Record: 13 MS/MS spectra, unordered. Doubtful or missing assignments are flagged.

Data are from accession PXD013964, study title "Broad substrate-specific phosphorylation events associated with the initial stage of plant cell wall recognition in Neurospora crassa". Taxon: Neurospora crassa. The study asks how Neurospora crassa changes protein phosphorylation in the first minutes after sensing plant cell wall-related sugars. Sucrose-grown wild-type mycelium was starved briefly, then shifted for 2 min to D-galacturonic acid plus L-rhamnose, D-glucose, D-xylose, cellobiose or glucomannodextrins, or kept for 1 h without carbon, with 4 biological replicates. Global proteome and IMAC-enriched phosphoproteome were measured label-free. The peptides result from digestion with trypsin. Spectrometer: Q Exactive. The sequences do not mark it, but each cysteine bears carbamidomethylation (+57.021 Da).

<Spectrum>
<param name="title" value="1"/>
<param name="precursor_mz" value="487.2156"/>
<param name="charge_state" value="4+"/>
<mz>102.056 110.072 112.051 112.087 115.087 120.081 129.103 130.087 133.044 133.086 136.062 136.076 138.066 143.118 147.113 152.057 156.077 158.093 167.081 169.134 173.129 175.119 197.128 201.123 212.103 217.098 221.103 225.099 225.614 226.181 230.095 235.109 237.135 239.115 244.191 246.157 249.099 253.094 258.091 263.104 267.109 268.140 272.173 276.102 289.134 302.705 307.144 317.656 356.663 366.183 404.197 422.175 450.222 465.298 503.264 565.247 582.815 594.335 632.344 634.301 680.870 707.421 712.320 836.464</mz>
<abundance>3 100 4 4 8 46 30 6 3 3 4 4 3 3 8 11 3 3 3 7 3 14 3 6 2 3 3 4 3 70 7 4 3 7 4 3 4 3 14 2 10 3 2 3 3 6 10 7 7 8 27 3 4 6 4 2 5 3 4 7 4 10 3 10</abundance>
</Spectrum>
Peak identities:
147.11 → y1
307.14 → y2
404.20 → y3
503.26 → y4
263.10 → b2
129.10 → y1-H2O
130.09 → y1-NH3
289.13 → y2-H2O
712.32 → b6-H3PO4
356.66 → b6-H3PO4++
235.11 → a2
110.07 → imm H
112.09 → imm R-NH3
120.08 → imm F
133.04 → imm C(cam)
Leading candidate: FDHSRS[Phospho]PPNTSHVPCK
Reliability: favoured, 65%
Alternatives: FDHS[Phospho]RSPPNTSHVPCK - outside chance, 15%; FDHSRSPPNTS[Phospho]HVPCK - outside chance, 5%
Same sequence; the site is what is uncertain.
Measured neutral mass: 1944.833 Da

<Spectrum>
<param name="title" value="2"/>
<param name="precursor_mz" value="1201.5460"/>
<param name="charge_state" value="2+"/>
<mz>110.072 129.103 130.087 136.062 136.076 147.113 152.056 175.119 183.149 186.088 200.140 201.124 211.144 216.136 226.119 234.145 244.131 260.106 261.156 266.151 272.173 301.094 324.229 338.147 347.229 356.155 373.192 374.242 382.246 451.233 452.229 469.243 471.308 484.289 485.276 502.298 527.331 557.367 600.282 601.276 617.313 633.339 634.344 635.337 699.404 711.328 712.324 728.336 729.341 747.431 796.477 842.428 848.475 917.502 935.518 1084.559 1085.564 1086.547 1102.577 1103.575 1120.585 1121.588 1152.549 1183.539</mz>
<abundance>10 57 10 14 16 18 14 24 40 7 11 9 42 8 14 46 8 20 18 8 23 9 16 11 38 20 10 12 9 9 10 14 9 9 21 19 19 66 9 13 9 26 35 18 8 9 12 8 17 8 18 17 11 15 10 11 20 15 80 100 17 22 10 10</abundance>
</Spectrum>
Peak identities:
147.11 → y1
234.15 → y2
347.23 → y3
557.37 → y5
935.52 → y9
1121.59 → y11
200.14 → b2
129.10 → y1-H2O
130.09 → y1-NH3
216.14 → y2-H2O
917.50 → y9-H2O
1103.58 → y11-H2O
382.25 → b4-H2O
1183.54 → b12-H3PO4
324.23 → PII internal
136.08 → imm Y
Leading candidate: KATVGQNNGS[Phospho]EDGETGGYPIISK
Reliability: uncertain, 45%
Alternatives: KAT[Phospho]VGQNNGSEDGETGGYPIISK - uncertain, 40%
Same sequence; the site is what is uncertain.
Measured neutral mass: 2401.077 Da

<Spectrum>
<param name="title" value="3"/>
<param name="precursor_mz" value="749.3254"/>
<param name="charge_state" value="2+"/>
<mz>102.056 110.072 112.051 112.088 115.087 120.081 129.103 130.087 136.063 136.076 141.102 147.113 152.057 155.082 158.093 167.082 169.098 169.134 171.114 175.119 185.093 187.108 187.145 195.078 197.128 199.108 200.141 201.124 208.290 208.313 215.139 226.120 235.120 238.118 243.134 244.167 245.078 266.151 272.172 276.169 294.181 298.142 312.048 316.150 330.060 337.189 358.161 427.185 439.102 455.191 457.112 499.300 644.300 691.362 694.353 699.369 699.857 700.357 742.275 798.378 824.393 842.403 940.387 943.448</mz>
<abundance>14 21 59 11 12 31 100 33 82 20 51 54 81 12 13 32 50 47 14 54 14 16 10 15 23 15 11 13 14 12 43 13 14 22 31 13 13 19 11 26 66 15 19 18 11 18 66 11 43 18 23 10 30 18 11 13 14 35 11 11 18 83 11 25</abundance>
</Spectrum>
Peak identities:
175.12 → y1
276.17 → y2
742.28 → y6
243.13 → b2
358.16 → b3
158.09 → y1-NH3
644.30 → y6-H3PO4
842.40 → y8-H3PO4
943.45 → y9-H3PO4
215.14 → a2
298.14 → DVT-H2O internal
316.15 → DVT internal
102.06 → imm E
112.09 → imm R-NH3
Leading candidate: IEDVTPTPSDS[Phospho]TR
Reliability: uncertain, 60%
Alternatives: IEDVTPTPS[Phospho]DSTR - outside chance, 30%; IEDVTPTPSDST[Phospho]R - outside chance, 5%
Same sequence; the site is what is uncertain.
Measured neutral mass: 1496.636 Da

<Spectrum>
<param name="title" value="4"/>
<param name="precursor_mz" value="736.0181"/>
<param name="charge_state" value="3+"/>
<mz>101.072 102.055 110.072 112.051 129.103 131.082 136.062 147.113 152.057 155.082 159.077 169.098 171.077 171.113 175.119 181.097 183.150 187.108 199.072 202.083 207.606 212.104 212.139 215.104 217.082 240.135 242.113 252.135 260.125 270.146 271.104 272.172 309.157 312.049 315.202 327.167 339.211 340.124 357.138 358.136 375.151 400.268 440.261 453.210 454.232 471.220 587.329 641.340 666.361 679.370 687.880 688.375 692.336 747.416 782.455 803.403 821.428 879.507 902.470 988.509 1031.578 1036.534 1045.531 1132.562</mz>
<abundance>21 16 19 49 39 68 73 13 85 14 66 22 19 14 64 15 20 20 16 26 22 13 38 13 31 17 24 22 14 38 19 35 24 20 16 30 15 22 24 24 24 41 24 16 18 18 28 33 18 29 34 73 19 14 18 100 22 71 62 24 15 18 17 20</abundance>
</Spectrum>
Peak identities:
175.12 → y1
272.17 → y2
400.27 → y3
782.46 → y7
879.51 → y8
440.26 → y8++
159.08 → b2
260.13 → b3
375.15 → b4
688.38 → y13-H3PO4++
242.11 → b3-H2O
357.14 → b4-H2O
131.08 → a2
252.14 → PPG internal
270.15 → TAP internal
309.16 → PTQ-H2O internal
327.17 → PTQ internal
101.07 → imm Q
Leading candidate: SATDVSTAPTQTS[Phospho]PPGLDKPR
Reliability: favoured, 65%
Alternatives: SATDVSTAPTQT[Phospho]SPPGLDKPR - outside chance, 15%; SATDVSTAPT[Phospho]QTSPPGLDKPR - outside chance, 10%
Same sequence; the site is what is uncertain.
Measured neutral mass: 2205.032 Da

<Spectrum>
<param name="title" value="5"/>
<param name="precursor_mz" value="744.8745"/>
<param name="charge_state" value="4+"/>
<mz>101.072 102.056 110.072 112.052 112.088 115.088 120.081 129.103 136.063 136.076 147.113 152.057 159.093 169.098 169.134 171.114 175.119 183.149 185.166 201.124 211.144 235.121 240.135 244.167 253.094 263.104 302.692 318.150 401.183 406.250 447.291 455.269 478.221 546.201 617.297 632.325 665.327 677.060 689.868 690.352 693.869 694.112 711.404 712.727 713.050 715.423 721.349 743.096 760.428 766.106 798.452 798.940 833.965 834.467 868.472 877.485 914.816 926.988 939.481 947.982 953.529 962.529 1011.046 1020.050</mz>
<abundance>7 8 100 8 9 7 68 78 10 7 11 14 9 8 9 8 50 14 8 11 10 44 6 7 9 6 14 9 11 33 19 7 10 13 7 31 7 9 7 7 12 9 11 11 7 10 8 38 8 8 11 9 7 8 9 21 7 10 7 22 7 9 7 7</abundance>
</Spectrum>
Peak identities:
175.12 → y1
447.29 → y8++
798.45 → y15++
833.97 → y16++
877.49 → y17++
962.53 → y19++
1020.05 → y20++
235.12 → b2
868.47 → y17-H2O++
953.53 → y19-H2O++
1011.05 → y20-H2O++
318.15 → b3-H2O
478.22 → b9-H3PO4++
101.07 → imm Q
102.06 → imm E
110.07 → imm H
112.09 → imm R-NH3
834.47 → y16++ isotope
Leading candidate: HPTGS[Phospho]QIHDAVSASGTTNLEGPVRPVIR
Reliability: uncertain, 55%
Alternatives: HPT[Phospho]GSQIHDAVSASGTTNLEGPVRPVIR - outside chance, 35%
Same sequence; the site is what is uncertain.
Measured neutral mass: 2975.469 Da

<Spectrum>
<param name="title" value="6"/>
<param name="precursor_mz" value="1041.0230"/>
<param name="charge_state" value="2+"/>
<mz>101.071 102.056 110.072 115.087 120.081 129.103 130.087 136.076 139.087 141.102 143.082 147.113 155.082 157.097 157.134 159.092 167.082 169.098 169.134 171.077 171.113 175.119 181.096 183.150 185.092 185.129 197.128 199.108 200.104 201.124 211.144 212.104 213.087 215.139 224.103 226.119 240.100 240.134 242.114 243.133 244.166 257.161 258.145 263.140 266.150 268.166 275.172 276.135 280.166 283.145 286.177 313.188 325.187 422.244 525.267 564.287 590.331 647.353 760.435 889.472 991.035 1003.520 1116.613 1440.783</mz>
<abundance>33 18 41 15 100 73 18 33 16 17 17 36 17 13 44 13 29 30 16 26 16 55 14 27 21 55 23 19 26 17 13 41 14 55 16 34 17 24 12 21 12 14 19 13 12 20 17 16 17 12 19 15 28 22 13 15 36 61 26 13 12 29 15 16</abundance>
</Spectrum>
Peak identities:
147.11 → y1
275.17 → y2
422.24 → y3
590.33 → y5
647.35 → y6
760.44 → y7
889.47 → y8
1003.52 → y9
1116.61 → y10
1440.78 → y13
185.13 → b2
286.18 → b3
129.10 → y1-H2O
130.09 → y1-NH3
257.16 → y2-H2O
258.15 → y2-NH3
268.17 → b3-H2O
157.13 → a2
226.12 → GPA internal
325.19 → PNL internal
101.07 → imm Q
102.06 → imm E
120.08 → imm F
Leading candidate: ALTSST[Phospho]PNLLNELGPAFQK
Reliability: uncertain, 60%
Alternatives: ALTSS[Phospho]TPNLLNELGPAFQK - outside chance, 25%; ALTS[Phospho]STPNLLNELGPAFQK - outside chance, 10%
Same sequence; the site is what is uncertain.
Measured neutral mass: 2080.031 Da

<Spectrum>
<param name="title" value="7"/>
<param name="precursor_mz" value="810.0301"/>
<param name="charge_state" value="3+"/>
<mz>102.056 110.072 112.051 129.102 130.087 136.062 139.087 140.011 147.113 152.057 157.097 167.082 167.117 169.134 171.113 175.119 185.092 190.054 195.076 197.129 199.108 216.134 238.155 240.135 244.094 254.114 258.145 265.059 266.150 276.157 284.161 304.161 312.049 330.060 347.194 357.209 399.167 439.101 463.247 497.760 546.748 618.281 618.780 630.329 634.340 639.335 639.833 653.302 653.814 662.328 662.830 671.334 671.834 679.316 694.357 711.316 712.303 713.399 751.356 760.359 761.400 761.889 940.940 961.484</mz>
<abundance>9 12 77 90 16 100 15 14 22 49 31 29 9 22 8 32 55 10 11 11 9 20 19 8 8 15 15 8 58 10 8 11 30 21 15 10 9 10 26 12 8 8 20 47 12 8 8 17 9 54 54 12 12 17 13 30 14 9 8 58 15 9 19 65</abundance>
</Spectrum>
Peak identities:
147.11 → y1
276.16 → y2
347.19 → y3
634.34 → y6
961.48 → y9
940.94 → y18++
265.06 → b2
129.10 → y1-H2O
130.09 → y1-NH3
258.15 → y2-H2O
167.08 → b2-H3PO4
254.11 → b3-H3PO4
140.01 → a1
102.06 → imm E
Leading candidate: S[Phospho]PSPVSSTDNEASKPTESSLAEK
Reliability: uncertain, 45%
Alternatives: SPS[Phospho]PVSSTDNEASKPTESSLAEK - uncertain, 40%
Same sequence; the site is what is uncertain.
Measured neutral mass: 2427.068 Da

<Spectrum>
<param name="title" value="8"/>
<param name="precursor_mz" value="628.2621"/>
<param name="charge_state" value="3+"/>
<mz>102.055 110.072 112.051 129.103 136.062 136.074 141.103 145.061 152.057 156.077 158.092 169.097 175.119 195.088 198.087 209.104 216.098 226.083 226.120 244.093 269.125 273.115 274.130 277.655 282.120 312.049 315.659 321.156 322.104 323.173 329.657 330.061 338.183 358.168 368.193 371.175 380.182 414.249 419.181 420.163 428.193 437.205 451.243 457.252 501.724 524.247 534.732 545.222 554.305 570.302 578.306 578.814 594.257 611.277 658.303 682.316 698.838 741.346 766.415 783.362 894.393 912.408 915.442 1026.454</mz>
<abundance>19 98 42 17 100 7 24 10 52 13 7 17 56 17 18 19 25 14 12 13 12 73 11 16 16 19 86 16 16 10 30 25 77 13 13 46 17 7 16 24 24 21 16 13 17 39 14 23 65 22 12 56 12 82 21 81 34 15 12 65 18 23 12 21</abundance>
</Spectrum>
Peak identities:
175.12 → y1
338.18 → y2
524.25 → y4
611.28 → y5
682.32 → y6
783.36 → y7
912.41 → y8
1026.45 → y9
195.09 → b2
282.12 → b3
419.18 → b4
322.10 → b6++
158.09 → y1-NH3
321.16 → y2-NH3
594.26 → y5-NH3
894.39 → y8-H2O
545.22 → b6-H3PO4
273.12 → b6-H3PO4++
658.30 → b7-H3PO4
329.66 → b7-H3PO4++
380.18 → b8-H3PO4++
420.16 → b8-H2O++
437.21 → b9-H3PO4++
501.72 → b10-H3PO4++
145.06 → GS internal
198.09 → TN-H2O internal
216.10 → TN internal
226.08 → NE-H2O internal
244.09 → NE internal
102.06 → imm E
110.07 → imm H
136.07 → imm Y
Leading candidate: HGSHGS[Phospho]LTNETASGEYR
Reliability: probable, 90%
Alternatives: HGS[Phospho]HGSLTNETASGEYR - outside chance, 5%
Same sequence; the site is what is uncertain.
Matched intensity: 54% | Measured neutral mass: 1881.764 Da

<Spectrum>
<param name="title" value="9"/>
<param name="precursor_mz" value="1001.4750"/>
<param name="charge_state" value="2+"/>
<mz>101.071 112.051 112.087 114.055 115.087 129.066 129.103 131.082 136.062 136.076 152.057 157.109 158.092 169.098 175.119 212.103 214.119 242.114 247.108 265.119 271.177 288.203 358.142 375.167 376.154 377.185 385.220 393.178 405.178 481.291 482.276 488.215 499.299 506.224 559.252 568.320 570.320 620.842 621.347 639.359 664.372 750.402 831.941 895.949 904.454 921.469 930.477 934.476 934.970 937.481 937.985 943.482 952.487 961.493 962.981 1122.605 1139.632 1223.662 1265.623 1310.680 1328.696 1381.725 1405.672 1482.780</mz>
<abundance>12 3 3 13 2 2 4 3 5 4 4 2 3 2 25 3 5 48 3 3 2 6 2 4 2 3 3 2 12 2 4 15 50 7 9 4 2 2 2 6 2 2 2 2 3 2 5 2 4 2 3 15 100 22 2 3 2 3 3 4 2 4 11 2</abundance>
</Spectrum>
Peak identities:
175.12 → y1
288.20 → y2
499.30 → y4
114.06 → b1
242.11 → b2
405.18 → b3
506.22 → b4
1265.62 → b12
157.11 → y1-H2O
158.09 → y1-NH3
271.18 → y2-NH3
385.22 → y3-NH3
481.29 → y4-H2O
482.28 → y4-NH3
568.32 → y5-H3PO4
639.36 → y6-H3PO4
1139.63 → y11-H3PO4
570.32 → y11-H3PO4++
620.84 → y12-H3PO4++
750.40 → y15-H3PO4++
488.22 → b4-H2O
559.25 → b5-H2O
1405.67 → b14-H3PO4
214.12 → a2
377.19 → a3
952.49 → precursor-H3PO4++
212.10 → PN internal
247.11 → YT-H2O internal
265.12 → YT internal
375.17 → QYT-H2O internal
393.18 → QYT internal
101.07 → imm Q
112.09 → imm R-NH3
136.08 → imm Y
621.35 → y12-H3PO4++ isotope
Leading candidate: [Acetyl]-AQYTASTGSSLRAS[Phospho]PNLR
Reliability: secure, 99%
Matched intensity: 77% | Measured neutral mass: 2000.935 Da

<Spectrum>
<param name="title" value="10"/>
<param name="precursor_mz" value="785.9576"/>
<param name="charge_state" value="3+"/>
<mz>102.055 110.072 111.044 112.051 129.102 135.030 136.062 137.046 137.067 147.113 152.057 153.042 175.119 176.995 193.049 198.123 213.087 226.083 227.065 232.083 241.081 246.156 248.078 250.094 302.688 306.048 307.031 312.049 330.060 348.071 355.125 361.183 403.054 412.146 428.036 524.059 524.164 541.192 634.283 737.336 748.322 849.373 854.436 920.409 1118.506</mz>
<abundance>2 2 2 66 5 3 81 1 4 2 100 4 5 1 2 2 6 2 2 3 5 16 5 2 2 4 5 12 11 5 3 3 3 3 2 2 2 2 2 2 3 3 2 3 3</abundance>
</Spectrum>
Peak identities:
175.12 → y1
246.16 → y2
361.18 → y3
634.28 → y6
748.32 → y7
849.37 → y8
920.41 → y9
1118.51 → y11
102.06 → imm E
Leading candidate: S[Phospho]ENGEANTSTS[Phospho]PTATNSADDAR
Reliability: uncertain, 50%
Alternatives: S[Phospho]ENGEANTS[Phospho]TSPTATNSADDAR - outside chance, 5%; SENGEANTS[Phospho]TS[Phospho]PTATNSADDAR - outside chance, 5%; S[Phospho]ENGEANTST[Phospho]SPTATNSADDAR - outside chance, 5%
Same sequence; the site is what is uncertain.
Measured neutral mass: 2354.851 Da

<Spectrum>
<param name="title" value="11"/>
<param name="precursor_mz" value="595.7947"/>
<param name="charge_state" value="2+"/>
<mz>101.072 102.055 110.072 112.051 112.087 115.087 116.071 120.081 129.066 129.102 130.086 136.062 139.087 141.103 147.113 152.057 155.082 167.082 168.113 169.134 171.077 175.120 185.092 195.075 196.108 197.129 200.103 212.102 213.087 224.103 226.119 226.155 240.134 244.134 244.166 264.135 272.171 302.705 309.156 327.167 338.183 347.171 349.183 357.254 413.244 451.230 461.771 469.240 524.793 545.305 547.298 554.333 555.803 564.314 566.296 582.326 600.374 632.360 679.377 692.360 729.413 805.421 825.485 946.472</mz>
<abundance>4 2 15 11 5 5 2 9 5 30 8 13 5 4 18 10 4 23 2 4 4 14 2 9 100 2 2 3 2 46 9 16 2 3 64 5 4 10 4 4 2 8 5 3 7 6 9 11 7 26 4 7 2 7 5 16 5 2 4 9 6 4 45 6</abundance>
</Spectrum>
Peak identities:
147.11 → y1
244.17 → y2
357.25 → y3
600.37 → y6
825.49 → y8
413.24 → y8++
461.77 → y9++
129.10 → y1-H2O
130.09 → y1-NH3
226.16 → y2-H2O
171.08 → b2-H3PO4
309.16 → PQT-H2O internal
327.17 → PQT internal
469.24 → PQTAA internal
566.30 → PPQTAA internal
582.33 → PQTAAL internal
101.07 → imm Q
Leading candidate: TS[Phospho]PPQTAALPK
Reliability: probable, 90%
Alternatives: T[Phospho]SPPQTAALPK - outside chance, 10%
Same sequence; the site is what is uncertain.
Matched intensity: 37% | Measured neutral mass: 1189.575 Da

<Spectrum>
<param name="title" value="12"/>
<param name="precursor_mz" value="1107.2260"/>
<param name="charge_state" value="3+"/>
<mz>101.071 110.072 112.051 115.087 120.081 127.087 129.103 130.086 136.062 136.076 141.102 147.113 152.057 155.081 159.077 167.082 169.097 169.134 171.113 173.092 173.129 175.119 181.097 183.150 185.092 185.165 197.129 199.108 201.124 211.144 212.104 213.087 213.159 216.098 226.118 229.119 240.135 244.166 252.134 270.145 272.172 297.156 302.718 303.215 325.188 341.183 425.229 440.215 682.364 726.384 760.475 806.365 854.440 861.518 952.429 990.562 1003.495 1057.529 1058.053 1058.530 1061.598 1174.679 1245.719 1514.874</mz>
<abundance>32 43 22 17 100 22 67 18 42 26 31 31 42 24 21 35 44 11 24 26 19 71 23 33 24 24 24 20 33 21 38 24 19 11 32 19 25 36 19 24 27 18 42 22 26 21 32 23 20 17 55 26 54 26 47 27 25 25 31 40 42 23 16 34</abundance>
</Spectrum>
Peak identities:
175.12 → y1
760.48 → y6
861.52 → y7
990.56 → y8
1061.60 → y9
1174.68 → y10
1245.72 → y11
1514.87 → y14
952.43 → b8
425.23 → b4-H3PO4
726.38 → b7-H3PO4
806.37 → b7-H2O
854.44 → b8-H3PO4
252.13 → PAT-H2O internal
270.15 → PAT internal
297.16 → QPA internal
325.19 → VQP internal
341.18 → PATA internal
440.22 → PNLD internal
101.07 → imm Q
136.08 → imm Y
Leading candidate: RANT[Phospho]TTVQPNLDGTQQPATALAETPYVIIR
Reliability: outside chance, 35%
Alternatives: RANTT[Phospho]TVQPNLDGTQQPATALAETPYVIIR - outside chance, 30%; RANTTT[Phospho]VQPNLDGTQQPATALAETPYVIIR - outside chance, 25%
Same sequence; the site is what is uncertain.
Measured neutral mass: 3318.656 Da

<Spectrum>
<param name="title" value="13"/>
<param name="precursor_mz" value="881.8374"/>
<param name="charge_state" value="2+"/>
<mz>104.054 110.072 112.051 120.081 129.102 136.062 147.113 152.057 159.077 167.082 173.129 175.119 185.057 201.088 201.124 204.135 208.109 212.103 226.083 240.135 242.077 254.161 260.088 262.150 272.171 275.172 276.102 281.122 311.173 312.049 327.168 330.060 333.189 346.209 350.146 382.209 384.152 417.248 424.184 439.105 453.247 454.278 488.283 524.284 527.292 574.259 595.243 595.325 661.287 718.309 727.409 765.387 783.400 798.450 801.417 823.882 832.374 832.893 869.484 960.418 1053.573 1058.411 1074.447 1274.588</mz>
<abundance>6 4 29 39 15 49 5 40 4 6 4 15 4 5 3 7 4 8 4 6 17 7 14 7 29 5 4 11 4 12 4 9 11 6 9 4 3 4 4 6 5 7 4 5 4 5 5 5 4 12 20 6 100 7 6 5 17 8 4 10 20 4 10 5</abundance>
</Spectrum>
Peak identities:
175.12 → y1
262.15 → y2
333.19 → y3
260.09 → b3
574.26 → y6-H3PO4
661.29 → y7-H3PO4
718.31 → y8-H3PO4
960.42 → y11-H3PO4
1074.45 → y12-H3PO4
185.06 → b2-H2O
242.08 → b3-H2O
104.05 → imm M
Leading candidate: DSGMSLNGANGSGS[Phospho]DASR
Reliability: probable, 85%
Alternatives: DSGMSLNGANGS[Phospho]GSDASR - outside chance, 10%
Same sequence; the site is what is uncertain.
Matched intensity: 16% | Measured neutral mass: 1761.660 Da